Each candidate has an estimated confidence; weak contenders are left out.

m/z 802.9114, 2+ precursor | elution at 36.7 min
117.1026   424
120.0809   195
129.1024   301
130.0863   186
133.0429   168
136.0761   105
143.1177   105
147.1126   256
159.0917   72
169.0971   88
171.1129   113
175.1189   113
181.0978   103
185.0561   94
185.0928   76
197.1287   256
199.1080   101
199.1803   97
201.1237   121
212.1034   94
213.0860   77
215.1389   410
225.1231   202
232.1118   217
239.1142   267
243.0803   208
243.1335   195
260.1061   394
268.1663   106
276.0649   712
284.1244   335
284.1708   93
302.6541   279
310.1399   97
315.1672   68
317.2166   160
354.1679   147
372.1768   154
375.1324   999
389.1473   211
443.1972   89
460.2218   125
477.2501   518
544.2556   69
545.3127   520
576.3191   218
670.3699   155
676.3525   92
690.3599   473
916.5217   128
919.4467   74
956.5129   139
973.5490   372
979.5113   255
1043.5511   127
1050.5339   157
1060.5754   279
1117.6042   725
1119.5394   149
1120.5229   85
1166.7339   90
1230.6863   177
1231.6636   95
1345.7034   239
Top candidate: VC[Carbamidomethyl]DLGSGLINVC[Carbamidomethyl]GLK
Chance of being right: 0.99
Not ruled out: none
PTMs: carbamidomethylation on C2 and carbamidomethylation on C12 | Calculated monoisotopic mass: 1603.8062 Da | Mass error: +1.3 ppm | Bonds covered: 11 of 14 | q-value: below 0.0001 | Taxon: Echinococcus multilocularis | Observed mass: 1603.808 Da
Fragment annotation:
117.1026   424 = n/a
120.0809   195 = n/a
129.1024   301 = y1-H2O
130.0863   186 = y1-NH3
133.0429   168 = immonium C(cam)
136.0761   105 = n/a
143.1177   105 = int(LG-CO)
147.1126   256 = y1
159.0917   72 = n/a
169.0971   88 = n/a
171.1129   113 = int(LG)
175.1189   113 = n/a
181.0978   103 = n/a
185.0561   94 = n/a
185.0928   76 = n/a
197.1287   256 = n/a
199.1080   101 = n/a
199.1803   97 = n/a
201.1237   121 = n/a
212.1034   94 = n/a
213.0860   77 = n/a
215.1389   410 = n/a
225.1231   202 = n/a
232.1118   217 = a2
239.1142   267 = n/a
243.0803   208 = n/a
243.1335   195 = n/a
260.1061   394 = b2
268.1663   106 = n/a
276.0649   712 = int(C[Carbamidomethyl]D)
284.1244   335 = n/a
284.1708   93 = n/a
302.6541   279 = n/a
310.1399   97 = n/a
315.1672   68 = int(LGSG)
317.2166   160 = y3
354.1679   147 = n/a
372.1768   154 = n/a
375.1324   999 = b3
389.1473   211 = int(C[Carbamidomethyl]DL)
443.1972   89 = n/a
460.2218   125 = y4-NH3
477.2501   518 = y4
544.2556   69 = n/a
545.3127   520 = n/a
576.3191   218 = y5
670.3699   155 = n/a
676.3525   92 = n/a
690.3599   473 = y6
916.5217   128 = y8
919.4467   74 = n/a
956.5129   139 = y9-NH3
973.5490   372 = y9
979.5113   255 = n/a
1043.5511   127 = y10-NH3
1050.5339   157 = n/a
1060.5754   279 = y10
1117.6042   725 = y11
1119.5394   149 = n/a
1120.5229   85 = n/a
1166.7339   90 = n/a
1230.6863   177 = y12
1231.6636   95 = n/a
1345.7034   239 = y13

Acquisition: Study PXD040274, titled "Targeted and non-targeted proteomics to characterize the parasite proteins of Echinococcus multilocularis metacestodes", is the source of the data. Sample organism: Echinococcus multilocularis. Sample details: material: metacestode vesicle tissue; method: nanoLC C18, Q Exactive, data-dependent label-free. The proteins underwent trypsin digestion. How were the ions fragmented? By HCD.